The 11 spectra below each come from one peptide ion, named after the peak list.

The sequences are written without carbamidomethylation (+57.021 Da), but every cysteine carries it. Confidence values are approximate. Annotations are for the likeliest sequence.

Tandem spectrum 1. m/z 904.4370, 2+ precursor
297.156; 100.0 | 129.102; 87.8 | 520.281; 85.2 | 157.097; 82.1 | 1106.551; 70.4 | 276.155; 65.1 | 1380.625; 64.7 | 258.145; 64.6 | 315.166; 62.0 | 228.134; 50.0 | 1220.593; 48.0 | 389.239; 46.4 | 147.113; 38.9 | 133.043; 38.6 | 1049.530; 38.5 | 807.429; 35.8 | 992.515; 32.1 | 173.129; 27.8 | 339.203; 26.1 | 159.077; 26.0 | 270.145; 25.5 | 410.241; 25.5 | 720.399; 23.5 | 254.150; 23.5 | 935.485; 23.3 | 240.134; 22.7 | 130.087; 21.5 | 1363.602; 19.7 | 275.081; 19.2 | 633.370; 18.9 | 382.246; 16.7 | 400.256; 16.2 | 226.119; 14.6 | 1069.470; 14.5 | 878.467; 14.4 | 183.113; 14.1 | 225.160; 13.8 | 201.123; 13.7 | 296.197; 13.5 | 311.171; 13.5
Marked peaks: 297.156 is b4-H2O, 129.102 is a2, 520.281 is y4, 157.097 is b2, 1106.551 is y12, 276.155 is y2, 1380.625 is y14, 258.145 is y2-H2O, 315.166 is b4, 228.134 is b3, 1220.593 is y13, 389.239 is y3, 147.113 is y1, 133.043 is immonium C(cam), 1049.530 is y11, 807.429 is y7, 992.515 is y10, 173.129 is SI-CO internal, 159.077 is AS internal, 410.241 is b5-H2O, 720.399 is y6, 935.485 is y9, 130.087 is y1-NH3, 1363.602 is y14-NH3, 275.081 is CN internal, 633.370 is y5, 878.467 is y8, 183.113 is SI-H2O internal, 201.123 is SI internal
Top hit: GVASICNGGGGASSIMIEK
Estimated confidence: very high, 99%
Could also be: none close
Mass error: -0.5 ppm
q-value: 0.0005

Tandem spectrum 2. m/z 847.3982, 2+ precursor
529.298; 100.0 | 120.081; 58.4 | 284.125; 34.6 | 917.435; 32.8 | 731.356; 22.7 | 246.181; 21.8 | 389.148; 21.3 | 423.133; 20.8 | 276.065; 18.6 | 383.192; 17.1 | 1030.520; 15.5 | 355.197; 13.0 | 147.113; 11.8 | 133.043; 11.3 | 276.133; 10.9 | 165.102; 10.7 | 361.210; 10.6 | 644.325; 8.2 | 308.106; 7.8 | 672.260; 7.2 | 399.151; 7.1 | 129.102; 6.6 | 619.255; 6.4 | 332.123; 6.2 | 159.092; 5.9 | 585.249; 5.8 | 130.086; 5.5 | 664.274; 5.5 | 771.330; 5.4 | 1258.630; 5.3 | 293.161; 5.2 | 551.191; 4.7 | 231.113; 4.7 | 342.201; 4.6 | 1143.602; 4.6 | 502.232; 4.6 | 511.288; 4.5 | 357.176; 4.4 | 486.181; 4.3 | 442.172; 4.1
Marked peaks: 529.298 is y5, 120.081 is immonium F, 284.125 is DPA internal, 917.435 is y8, 731.356 is y7, 246.181 is y2, 389.148 is CDL internal, 423.133 is FCD internal, 276.065 is CD internal, 383.192 is PADV internal, 1030.520 is y9, 147.113 is y1, 133.043 is immonium C(cam), 276.133 is b3, 361.210 is y3, 644.325 is y6, 308.106 is FC internal, 399.151 is DPAD internal, 129.102 is y1-H2O, 159.092 is immonium W, 130.086 is y1-NH3, 664.274 is b6, 1258.630 is y11, 551.191 is b5, 342.201 is DLL internal, 1143.602 is y10, 502.232 is CDLL internal, 511.288 is y5-H2O, 357.176 is y7-H2O++
Top hit: GAFCDLLWSDPADVK
Estimated confidence: very high, 99%
Could also be: none close
Mass error: +0.1 ppm
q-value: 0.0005

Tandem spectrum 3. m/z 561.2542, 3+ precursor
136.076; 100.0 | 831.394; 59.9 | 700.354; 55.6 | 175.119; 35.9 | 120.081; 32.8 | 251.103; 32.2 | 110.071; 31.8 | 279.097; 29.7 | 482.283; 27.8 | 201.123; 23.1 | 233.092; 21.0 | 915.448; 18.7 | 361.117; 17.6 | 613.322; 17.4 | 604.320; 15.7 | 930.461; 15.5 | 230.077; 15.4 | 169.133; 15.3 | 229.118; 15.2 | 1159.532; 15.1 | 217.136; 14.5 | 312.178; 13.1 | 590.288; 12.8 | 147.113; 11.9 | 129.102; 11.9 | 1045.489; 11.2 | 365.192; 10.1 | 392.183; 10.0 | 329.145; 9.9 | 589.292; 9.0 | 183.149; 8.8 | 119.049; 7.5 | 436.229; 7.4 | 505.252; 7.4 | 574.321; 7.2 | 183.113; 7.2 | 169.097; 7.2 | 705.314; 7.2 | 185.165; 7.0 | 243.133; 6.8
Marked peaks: 136.076 is immonium Y, 831.394 is y7, 700.354 is y6, 175.119 is y1, 251.103 is a2, 110.071 is immonium H, 279.097 is b2, 482.283 is y4, 201.123 is DL-CO internal, 361.117 is MND internal, 613.322 is y5, 930.461 is y8, 230.077 is ND internal, 229.118 is DL internal, 1159.532 is y10, 312.178 is y2, 1045.489 is y9, 392.183 is b3, 329.145 is NDV internal
Top hit: YDLMNDVMSMGIHR
Estimated confidence: very high, 99%
Could also be: none close
Mass error: -0.9 ppm
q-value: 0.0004

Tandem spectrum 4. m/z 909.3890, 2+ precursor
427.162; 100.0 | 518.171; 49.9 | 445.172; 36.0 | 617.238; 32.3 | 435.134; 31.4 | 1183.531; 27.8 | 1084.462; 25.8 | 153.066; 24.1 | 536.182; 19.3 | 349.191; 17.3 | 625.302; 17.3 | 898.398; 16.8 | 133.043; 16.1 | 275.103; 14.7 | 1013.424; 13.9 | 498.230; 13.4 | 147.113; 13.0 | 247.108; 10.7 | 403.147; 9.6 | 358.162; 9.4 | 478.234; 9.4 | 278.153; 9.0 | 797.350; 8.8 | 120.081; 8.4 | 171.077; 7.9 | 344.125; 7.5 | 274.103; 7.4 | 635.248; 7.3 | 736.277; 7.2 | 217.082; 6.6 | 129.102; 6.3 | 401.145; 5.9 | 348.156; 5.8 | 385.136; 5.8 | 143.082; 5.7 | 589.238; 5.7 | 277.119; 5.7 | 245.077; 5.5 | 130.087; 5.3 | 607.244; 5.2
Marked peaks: 518.171 is b4-H2O, 617.238 is b5-H2O, 435.134 is b3, 1183.531 is y11, 1084.462 is y10, 536.182 is b4, 349.191 is y3, 625.302 is y5, 898.398 is y8, 133.043 is immonium C(cam), 275.103 is b2, 1013.424 is y9, 147.113 is y1, 247.108 is a2, 478.234 is y4, 278.153 is y2, 797.350 is y7, 120.081 is immonium F, 274.103 is DTG internal, 635.248 is b5, 217.082 is DT internal, 129.102 is y1-H2O, 348.156 is FEA internal, 277.119 is FE internal, 130.087 is y1-NH3
Top hit: [Gln->pyro-Glu]-QYCTVVADTGDFEAMK
Estimated confidence: very high, 99%
Could also be: none close
Mass error: -0.7 ppm
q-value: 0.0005

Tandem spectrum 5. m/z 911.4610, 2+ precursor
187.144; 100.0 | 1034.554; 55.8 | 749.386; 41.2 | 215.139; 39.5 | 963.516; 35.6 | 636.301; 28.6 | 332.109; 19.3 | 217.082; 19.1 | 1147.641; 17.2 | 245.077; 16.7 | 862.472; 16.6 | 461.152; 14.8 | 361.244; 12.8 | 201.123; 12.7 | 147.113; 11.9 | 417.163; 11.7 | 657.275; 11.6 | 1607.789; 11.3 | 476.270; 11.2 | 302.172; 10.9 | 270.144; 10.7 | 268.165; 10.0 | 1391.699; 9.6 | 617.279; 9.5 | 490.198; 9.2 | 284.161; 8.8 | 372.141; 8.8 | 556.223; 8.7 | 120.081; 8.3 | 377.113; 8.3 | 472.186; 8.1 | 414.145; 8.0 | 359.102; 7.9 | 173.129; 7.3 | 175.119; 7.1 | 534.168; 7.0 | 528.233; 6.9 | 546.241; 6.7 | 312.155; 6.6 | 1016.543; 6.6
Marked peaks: 187.144 is a2, 1034.554 is y9, 749.386 is y6, 215.139 is b2, 963.516 is y8, 636.301 is y5, 332.109 is SED internal, 217.082 is SE internal, 1147.641 is y10, 245.077 is ED internal, 862.472 is y7, 461.152 is SEDE internal, 361.244 is y3, 201.123 is LS internal, 147.113 is y1, 657.275 is b6-H2O, 1607.789 is y14, 476.270 is y4, 302.172 is b3, 1391.699 is y12, 490.198 is LCDT internal, 284.161 is b3-H2O, 377.113 is CDT internal, 359.102 is CDT-H2O internal, 173.129 is LS-CO internal, 528.233 is b5-H2O, 546.241 is b5, 1016.543 is y9-H2O
Top hit: TLSEDEIATILCDTLK
Estimated confidence: very high, 99%
Could also be: none close
Mass error: -0.2 ppm
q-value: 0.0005

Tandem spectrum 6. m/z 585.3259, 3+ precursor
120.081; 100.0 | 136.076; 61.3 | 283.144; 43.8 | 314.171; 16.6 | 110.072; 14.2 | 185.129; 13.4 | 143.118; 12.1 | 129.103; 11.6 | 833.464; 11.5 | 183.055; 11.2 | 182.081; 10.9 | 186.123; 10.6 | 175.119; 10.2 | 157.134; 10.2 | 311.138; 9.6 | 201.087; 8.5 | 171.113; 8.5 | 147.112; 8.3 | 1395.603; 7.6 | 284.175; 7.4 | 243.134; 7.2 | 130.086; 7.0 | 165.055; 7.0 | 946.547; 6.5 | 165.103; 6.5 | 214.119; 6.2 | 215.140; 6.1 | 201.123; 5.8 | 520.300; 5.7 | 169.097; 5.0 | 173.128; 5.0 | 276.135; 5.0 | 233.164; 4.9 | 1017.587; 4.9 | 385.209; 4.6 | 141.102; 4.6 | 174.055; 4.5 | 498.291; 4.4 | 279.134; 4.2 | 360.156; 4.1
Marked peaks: 120.081 is immonium F, 136.076 is immonium Y, 283.144 is a2, 314.171 is LAE internal, 110.072 is immonium H, 185.129 is LA internal, 129.103 is y1-H2O, 833.464 is y7, 157.134 is LA-CO internal, 311.138 is b2, 201.087 is AE internal, 147.112 is y1, 284.175 is y2, 243.134 is EL internal, 130.086 is y1-NH3, 946.547 is y8, 215.140 is EL-CO internal, 520.300 is y4, 1017.587 is y9, 385.209 is AELA internal
Top hit: FYLAELALALEHVHK
Estimated confidence: very high, 99%
Could also be: none close
Mass error: -0.2 ppm
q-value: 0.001

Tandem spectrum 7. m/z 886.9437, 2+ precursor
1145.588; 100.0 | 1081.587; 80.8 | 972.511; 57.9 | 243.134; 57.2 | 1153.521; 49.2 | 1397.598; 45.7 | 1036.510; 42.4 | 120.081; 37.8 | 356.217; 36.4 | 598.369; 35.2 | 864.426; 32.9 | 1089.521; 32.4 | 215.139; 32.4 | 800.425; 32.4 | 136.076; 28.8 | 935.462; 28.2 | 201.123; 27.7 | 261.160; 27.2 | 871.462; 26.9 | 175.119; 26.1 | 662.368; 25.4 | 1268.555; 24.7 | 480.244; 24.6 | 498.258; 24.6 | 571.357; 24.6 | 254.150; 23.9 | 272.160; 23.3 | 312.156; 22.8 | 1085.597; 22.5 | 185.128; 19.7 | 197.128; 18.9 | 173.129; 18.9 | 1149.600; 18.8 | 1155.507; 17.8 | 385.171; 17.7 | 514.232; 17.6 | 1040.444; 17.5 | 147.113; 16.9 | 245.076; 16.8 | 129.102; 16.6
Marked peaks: 120.081 is immonium F, 136.076 is immonium Y, 254.150 is b3-H2O, 272.160 is b3, 185.128 is b2, 514.232 is y4, 147.113 is y1, 129.102 is y1-H2O
Top hit: IASLEEEGGLFIM[Oxidation]YGK
Estimated confidence: high, 90%
Could also be: none close
Mass error: +1.5 ppm
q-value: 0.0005

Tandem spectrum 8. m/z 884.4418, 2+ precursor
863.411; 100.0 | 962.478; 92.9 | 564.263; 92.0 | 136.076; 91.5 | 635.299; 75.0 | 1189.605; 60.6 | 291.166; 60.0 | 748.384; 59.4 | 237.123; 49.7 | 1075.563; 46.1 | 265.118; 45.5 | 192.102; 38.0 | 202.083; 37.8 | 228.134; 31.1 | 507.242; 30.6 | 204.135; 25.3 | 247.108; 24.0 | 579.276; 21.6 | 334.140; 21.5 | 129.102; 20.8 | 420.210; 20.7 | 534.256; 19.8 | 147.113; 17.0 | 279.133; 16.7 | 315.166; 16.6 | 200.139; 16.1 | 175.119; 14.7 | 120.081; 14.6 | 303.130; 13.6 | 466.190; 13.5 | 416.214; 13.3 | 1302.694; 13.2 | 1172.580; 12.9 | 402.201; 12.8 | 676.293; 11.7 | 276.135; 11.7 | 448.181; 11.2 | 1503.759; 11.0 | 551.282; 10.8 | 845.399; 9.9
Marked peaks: 863.411 is y9, 962.478 is y10, 564.263 is y6, 136.076 is immonium Y, 635.299 is y7, 1189.605 is y12, 291.166 is y3, 748.384 is y8, 237.123 is a2, 1075.563 is y11, 265.118 is b2, 202.083 is SN internal, 228.134 is NL internal, 507.242 is y5, 204.135 is y2, 247.108 is b2-H2O, 579.276 is b5, 334.140 is b3-H2O, 129.102 is y1-H2O, 420.210 is y4, 147.113 is y1, 315.166 is SNL internal, 200.139 is NL-CO internal, 303.130 is TSN internal, 466.190 is b4, 416.214 is TSNL internal, 1302.694 is y13, 1172.580 is y12-NH3, 402.201 is y4-H2O, 676.293 is b6-NH3, 448.181 is b4-H2O, 1503.759 is y15, 551.282 is a5, 845.399 is y9-H2O
Top hit: YTSNLNLVDLAGSESGK
Estimated confidence: very high, 99%
Could also be: none close
Mass error: +0.2 ppm
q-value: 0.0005

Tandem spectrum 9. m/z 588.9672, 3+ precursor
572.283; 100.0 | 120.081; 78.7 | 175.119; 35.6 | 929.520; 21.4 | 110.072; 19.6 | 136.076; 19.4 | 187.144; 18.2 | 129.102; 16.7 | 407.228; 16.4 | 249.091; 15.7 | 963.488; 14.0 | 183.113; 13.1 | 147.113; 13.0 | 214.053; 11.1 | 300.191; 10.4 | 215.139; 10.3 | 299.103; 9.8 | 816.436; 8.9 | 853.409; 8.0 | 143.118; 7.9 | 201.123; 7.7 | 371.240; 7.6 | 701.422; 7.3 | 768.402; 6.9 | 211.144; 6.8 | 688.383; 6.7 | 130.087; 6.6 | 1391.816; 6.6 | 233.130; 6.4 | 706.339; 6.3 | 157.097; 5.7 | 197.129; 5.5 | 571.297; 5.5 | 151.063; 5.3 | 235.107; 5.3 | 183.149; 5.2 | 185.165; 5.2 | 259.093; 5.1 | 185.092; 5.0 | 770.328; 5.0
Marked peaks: 120.081 is immonium F, 136.076 is immonium Y, 129.102 is y1-H2O, 407.228 is y3, 147.113 is y1, 853.409 is y7-CH4SO, 701.422 is b7, 130.087 is y1-NH3, 706.339 is y6-CH4SO, 770.328 is y6
Top hit: KISATSIFFESM[Oxidation]PYK
Estimated confidence: high, 90%
Could also be: none close
Mass error: -0.4 ppm
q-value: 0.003

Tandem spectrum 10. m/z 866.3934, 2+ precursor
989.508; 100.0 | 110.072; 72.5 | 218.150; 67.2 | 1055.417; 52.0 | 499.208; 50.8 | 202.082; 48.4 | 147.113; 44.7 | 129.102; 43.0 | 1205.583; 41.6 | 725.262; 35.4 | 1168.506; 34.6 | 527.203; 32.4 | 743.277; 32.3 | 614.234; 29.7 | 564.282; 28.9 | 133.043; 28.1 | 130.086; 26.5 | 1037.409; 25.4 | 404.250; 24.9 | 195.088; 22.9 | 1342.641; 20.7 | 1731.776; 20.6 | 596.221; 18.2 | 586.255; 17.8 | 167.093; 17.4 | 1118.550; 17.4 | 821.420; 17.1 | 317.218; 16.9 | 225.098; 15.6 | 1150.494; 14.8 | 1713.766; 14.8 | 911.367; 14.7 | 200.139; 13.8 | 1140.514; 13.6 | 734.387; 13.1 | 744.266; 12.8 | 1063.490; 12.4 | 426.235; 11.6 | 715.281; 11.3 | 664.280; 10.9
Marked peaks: 989.508 is y10, 110.072 is immonium H, 218.150 is y2, 1055.417 is b11, 499.208 is a5, 202.082 is b2, 147.113 is y1, 129.102 is y1-H2O, 1205.583 is y12, 725.262 is b7-H2O, 1168.506 is b12, 527.203 is b5, 743.277 is b7, 614.234 is b6, 564.282 is y5, 133.043 is immonium C(cam), 130.086 is y1-NH3, 1037.409 is b11-H2O, 404.250 is y4, 195.088 is GH internal, 1342.641 is y13, 1731.776 is precursor, 596.221 is b6-H2O, 167.093 is GH-CO internal, 1118.550 is y11, 821.420 is y8, 317.218 is y3, 225.098 is HS internal, 1150.494 is b12-H2O, 911.367 is b9, 200.139 is y2-H2O, 1140.514 is a12, 734.387 is y7, 426.235 is PASGL internal, 715.281 is a7
Top hit: SNMGHSEPASGLCSVAK
Estimated confidence: very high, 99%
Could also be: none close
Mass error: +0.4 ppm
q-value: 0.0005

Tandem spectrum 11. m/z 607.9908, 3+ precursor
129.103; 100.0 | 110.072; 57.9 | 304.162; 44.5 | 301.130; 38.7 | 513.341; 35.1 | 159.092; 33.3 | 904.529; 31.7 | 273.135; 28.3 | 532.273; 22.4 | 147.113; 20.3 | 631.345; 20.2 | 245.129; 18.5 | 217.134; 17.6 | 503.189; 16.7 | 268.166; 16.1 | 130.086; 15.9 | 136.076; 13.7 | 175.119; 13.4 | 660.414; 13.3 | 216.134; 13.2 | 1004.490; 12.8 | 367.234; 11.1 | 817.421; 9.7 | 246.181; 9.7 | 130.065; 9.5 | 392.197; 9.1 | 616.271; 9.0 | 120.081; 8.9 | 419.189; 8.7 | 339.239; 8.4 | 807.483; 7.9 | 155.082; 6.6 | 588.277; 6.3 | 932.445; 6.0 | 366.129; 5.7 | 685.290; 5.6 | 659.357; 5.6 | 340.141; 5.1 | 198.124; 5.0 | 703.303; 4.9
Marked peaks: 129.103 is y1-H2O, 110.072 is immonium H, 301.130 is b2, 513.341 is y5, 904.529 is y8, 273.135 is a2, 147.113 is y1, 245.129 is PF internal, 217.134 is PF-CO internal, 503.189 is b4, 268.166 is PGL internal, 130.086 is y1-NH3, 136.076 is immonium Y, 660.414 is y6, 216.134 is SK internal, 367.234 is PGLV internal, 246.181 is y2, 392.197 is PFF internal, 616.271 is b5, 120.081 is immonium F, 807.483 is y7, 155.082 is PG internal, 588.277 is a5, 366.129 is YSD internal, 685.290 is b6-H2O, 659.357 is PFFPGL internal, 198.124 is SK-H2O internal, 703.303 is b6
Top hit: HYSDLSSKPFFPGLVK
Estimated confidence: very high, 99%
Could also be: none close
Mass error: +2.4 ppm
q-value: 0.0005

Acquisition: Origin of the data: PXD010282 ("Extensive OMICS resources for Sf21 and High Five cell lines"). Organisms in this study: Spodoptera frugiperda and Trichoplusia ni. Protease used: trypsin. The software merged each recognised isotope cluster into one peak at charge 1.